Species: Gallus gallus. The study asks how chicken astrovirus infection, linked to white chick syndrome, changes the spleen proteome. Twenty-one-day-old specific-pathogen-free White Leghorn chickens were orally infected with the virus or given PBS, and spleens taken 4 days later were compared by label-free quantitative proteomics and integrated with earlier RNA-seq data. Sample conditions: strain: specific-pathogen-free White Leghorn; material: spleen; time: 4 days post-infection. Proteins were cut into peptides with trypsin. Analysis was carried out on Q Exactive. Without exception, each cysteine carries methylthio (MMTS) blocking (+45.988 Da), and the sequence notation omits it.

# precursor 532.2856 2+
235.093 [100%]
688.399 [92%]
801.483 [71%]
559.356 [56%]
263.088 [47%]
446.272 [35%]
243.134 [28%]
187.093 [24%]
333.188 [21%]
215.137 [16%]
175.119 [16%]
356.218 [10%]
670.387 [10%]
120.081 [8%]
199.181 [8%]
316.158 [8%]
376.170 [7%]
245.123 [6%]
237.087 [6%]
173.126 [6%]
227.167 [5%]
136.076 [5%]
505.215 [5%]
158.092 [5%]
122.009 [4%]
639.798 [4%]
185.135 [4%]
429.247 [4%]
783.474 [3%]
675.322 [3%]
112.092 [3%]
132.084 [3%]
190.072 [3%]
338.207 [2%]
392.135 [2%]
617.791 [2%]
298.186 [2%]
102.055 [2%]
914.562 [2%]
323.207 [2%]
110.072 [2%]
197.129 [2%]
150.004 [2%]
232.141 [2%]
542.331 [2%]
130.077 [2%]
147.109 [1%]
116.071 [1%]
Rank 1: CLIEILASR
Reliability: 0.99
Elemental formula: C45H82N12O13S2; Mass error: +0.1 ppm; Matched intensity: 85%; Cleavages seen: 7 of 8; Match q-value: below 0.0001; Observed mass: 1062.557 Da; Order taken from the database: A7-S8
Fragment matches:
102.055  immonium E
122.009  a1
158.092  y1-NH3
175.119  y1
215.137  IE-CO internal
235.093  a2
243.134  IE internal
245.123  y2-NH3
263.088  b2
316.158  y3-NH3
333.188  y3
338.207  LIE-H2O internal
356.218  LIE internal
376.170  b3
429.247  y4-NH3
446.272  y4
505.215  b4
542.331  y5-NH3
559.356  y5
670.387  y6-H2O
688.399  y6
783.474  y7-H2O
801.483  y7
914.562  y8